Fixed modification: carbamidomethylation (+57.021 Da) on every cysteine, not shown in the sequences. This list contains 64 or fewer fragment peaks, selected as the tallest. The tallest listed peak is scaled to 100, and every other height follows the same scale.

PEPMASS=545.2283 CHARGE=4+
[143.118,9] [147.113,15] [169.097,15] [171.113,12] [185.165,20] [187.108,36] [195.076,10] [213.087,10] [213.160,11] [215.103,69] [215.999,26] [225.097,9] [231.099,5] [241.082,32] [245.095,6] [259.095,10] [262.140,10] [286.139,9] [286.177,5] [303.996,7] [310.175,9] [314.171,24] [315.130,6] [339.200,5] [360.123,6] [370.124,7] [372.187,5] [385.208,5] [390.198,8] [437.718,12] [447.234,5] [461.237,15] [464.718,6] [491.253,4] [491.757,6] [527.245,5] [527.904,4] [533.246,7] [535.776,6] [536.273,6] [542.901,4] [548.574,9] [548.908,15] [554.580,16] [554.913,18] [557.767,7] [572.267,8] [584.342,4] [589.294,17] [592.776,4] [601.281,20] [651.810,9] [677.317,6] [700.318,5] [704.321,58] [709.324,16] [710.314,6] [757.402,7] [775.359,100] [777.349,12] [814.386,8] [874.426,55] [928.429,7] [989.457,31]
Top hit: EEEEPM(+15.99)DTSSVNHTEHYK
ID confidence: very strong
PTMs: oxidation on M6
Calculated monoisotopic mass: 2176.8855 Da
Error: -0.6 ppm
Explained intensity: 23%
Cleavages seen: 12 of 17
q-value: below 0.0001
From protein: Heteroous nuclear ribonucleoprotein R (HNRNPR, A0A3Q1NB36)
Protein positions: 27-44
Fragment ions:
[143.118,9] [?] [147.113,15] [y1] [169.097,15] [?] [171.113,12] [?] [185.165,20] [?] [187.108,36] [?] [195.076,10] [?] [213.087,10] [?] [213.160,11] [?] [215.103,69] [?] [215.999,26] [?] [225.097,9] [?] [231.099,5] [a2] [241.082,32] [b2-H2O] [245.095,6] [?] [259.095,10] [b2] [262.140,10] [?] [286.139,9] [?] [286.177,5] [?] [303.996,7] [?] [310.175,9] [y2] [314.171,24] [?] [315.130,6] [?] [339.200,5] [?] [360.123,6] [internal PM(+15.99)D] [370.124,7] [b3-H2O] [372.187,5] [y9³⁺] [385.208,5] [?] [390.198,8] [?] [437.718,12] [?] [447.234,5] [y3] [461.237,15] [?] [464.718,6] [y7²⁺] [491.253,4] [?] [491.757,6] [?] [527.245,5] [?] [527.904,4] [?] [533.246,7] [?] [535.776,6] [?] [536.273,6] [?] [542.901,4] [?] [548.574,9] [?] [548.908,15] [?] [554.580,16] [y14³⁺] [554.913,18] [y14³⁺+i] [557.767,7] [y9²⁺] [572.267,8] [?] [584.342,4] [?] [589.294,17] [?] [592.776,4] [y10-NH3²⁺] [601.281,20] [y10²⁺] [651.810,9] [y11²⁺] [677.317,6] [y5] [700.318,5] [y12-H2O²⁺] [704.321,58] [?] [709.324,16] [y12²⁺] [710.314,6] [?] [757.402,7] [?] [775.359,100] [?] [777.349,12] [?] [814.386,8] [y6] [874.426,55] [?] [928.429,7] [y7] [989.457,31] [?]

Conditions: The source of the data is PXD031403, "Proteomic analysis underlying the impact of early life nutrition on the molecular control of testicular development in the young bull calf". Organism of origin: Bos taurus. Recorded for this sample: material: testes parenchyma. Proteolysis was carried out with trypsin. Spectra were recorded on Q Exactive using HCD fragmentation.